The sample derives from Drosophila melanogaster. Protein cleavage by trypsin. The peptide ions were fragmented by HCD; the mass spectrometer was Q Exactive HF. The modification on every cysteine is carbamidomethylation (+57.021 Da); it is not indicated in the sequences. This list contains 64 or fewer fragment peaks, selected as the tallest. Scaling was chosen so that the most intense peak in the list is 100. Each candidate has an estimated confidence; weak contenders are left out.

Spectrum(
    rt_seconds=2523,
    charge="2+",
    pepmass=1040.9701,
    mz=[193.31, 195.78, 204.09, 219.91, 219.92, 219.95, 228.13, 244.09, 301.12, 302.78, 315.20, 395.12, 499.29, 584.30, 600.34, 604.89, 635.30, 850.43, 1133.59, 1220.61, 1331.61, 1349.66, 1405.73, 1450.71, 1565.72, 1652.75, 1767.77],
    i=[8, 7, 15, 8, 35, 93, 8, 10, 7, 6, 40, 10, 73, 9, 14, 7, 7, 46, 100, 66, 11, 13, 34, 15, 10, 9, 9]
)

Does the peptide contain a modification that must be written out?
None to report.

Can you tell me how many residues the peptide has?
20 residues in total.

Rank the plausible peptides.
ANQDSDTESPSVSYTPSPAK
Reliability: 99%

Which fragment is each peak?
int QD (244.09), y3 (315.20), y5 (499.29), y6 (600.34), int PSVSYT (635.30), y8 (850.43), y11 (1133.59), y12 (1220.61), y13 (1349.66), y14 (1450.71), y15 (1565.72), y16 (1652.75), y17 (1767.77)

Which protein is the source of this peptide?
Reticulon-like protein (Rtnl1, E1JHT6), residues 227 to 246 (not unique: other genes encoding it, 1).

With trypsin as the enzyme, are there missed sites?
No.

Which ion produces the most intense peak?
The identity of the m/z 1133.59 peak is y11: the last 11 residues (PSVSYTPSPAK), charge 1+.

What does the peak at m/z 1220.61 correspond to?
The peak at m/z 1220.61 comes from y12, that is, the last 12 residues (SPSVSYTPSPAK), charge 1+.